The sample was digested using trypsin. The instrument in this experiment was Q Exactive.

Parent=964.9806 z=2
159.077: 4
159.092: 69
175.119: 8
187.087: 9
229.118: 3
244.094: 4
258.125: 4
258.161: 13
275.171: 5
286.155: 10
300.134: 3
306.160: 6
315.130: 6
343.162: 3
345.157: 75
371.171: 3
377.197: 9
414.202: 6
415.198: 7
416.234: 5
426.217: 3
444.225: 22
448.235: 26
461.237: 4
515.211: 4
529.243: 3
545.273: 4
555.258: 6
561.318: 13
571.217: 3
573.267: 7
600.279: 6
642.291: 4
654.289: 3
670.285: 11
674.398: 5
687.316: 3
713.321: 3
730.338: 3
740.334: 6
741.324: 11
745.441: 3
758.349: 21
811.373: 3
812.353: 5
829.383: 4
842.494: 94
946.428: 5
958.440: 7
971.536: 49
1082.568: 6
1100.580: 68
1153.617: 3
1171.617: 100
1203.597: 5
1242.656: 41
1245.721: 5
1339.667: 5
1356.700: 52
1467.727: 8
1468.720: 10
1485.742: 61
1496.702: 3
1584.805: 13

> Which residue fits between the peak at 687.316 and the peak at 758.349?
The gap amounts to 71.033; the matching residue is alanine (A) at residue mass 71.037.

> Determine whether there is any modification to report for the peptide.
No reportable modification.

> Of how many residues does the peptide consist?
18 residues in total.

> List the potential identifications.
1. SAWVENAAEEPALIAAMR (confidence 0.99)

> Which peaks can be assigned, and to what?
159.077 (b2), 159.092 (imm(W)), 175.119 (y1), 229.118 (int VE), 244.094 (int EN), 258.125 (int AW), 258.161 (int WV-CO), 286.155 (int WV), 306.160 (y2), 315.130 (int ENA), 343.162 (int VEN), 345.157 (b3), 377.197 (y3), 414.202 (int VENA), 415.198 (int WVE), 416.234 (a4), 426.217 (b4-H2O), 444.225 (b4), 448.235 (y4), 529.243 (int WVEN), 545.273 (a5), 555.258 (b5-H2O), 561.318 (y5), 573.267 (b5), 670.285 (b6-NH3), 674.398 (y6), 687.316 (b6), 740.334 (b7-H2O), 741.324 (b7-NH3), 745.441 (y7), 758.349 (b7), 811.373 (b8-H2O), 812.353 (b8-NH3), 829.383 (b8), 842.494 (y8), 971.536 (y9), 1082.568 (y10-H2O), 1100.580 (y10), 1153.617 (y11-H2O), 1171.617 (y11), 1242.656 (y12), 1339.667 (y13-NH3), 1356.700 (y13), 1467.727 (y14-H2O), 1468.720 (y14-NH3), 1485.742 (y14), 1584.805 (y15)

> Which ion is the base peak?
m/z 1171.617 is identified as y11, representing the last 11 residues (AEEPALIAAMR), charge 1+.

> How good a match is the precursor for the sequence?
The calculated value is m/z 964.9804, and the resulting error is +0.2 ppm.

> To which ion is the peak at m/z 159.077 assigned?
That peak, m/z 159.077, is b2: the first 2 residues (SA), charge 1+.